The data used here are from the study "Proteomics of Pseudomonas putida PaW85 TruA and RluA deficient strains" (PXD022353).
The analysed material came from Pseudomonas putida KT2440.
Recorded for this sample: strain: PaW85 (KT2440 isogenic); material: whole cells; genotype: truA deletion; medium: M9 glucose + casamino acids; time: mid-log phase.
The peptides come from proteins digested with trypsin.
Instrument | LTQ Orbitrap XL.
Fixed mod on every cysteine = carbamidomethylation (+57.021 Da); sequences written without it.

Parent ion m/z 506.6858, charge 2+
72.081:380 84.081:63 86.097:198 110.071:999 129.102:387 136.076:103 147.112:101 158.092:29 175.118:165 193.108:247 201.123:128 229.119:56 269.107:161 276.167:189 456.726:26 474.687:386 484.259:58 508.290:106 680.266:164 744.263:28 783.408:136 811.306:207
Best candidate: HMCM[+15.9949]MMR (toss-up); or HMCMM[+15.9949]MR (long shot); or HMCMMM[+15.9949]R (long shot)
Peaks accounted for for the leading candidate: 110.071 (immonium H), 474.687 (precursor-CH4SO++), 811.306 (y6-CH4SO), 175.118 (y1), 680.266 (y5-CH4SO), 269.107 (b2), 158.092 (y1-NH3), 744.263 (y5)